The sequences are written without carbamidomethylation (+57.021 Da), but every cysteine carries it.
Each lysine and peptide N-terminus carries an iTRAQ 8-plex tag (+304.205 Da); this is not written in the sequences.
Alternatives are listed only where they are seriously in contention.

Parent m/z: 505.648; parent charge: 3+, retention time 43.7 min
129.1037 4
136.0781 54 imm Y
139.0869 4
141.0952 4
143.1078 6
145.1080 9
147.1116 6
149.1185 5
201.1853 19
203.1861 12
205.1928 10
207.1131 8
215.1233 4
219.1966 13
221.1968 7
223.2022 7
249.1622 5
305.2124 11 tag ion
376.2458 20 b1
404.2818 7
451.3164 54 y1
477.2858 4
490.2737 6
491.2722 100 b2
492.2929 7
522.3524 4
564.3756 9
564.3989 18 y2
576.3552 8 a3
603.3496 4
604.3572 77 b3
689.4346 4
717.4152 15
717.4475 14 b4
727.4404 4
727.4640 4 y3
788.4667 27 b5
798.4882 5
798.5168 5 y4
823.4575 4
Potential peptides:
* ADLIAYLK (secure, 99%)
Mods: only the fixed ones
Molecular formula: C57[13C]14H119N15[15N]2O18
Monoisotopic mass: 1513.9329 Da
Matched intensity: 67%
Bonds covered: 7 of 7
From protein: Cytochrome c domain-containing protein (CYCS, M3X7H4)
Position in protein: 93-100
Protein's organism: Felis catus

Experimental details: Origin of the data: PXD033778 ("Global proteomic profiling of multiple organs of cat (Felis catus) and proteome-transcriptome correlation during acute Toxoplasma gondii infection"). The sample derives from Felis catus. Conditions of this sample: time: 7 days post-infection. Proteins were digested with trypsin. The instrument in this experiment was TripleTOF 5600.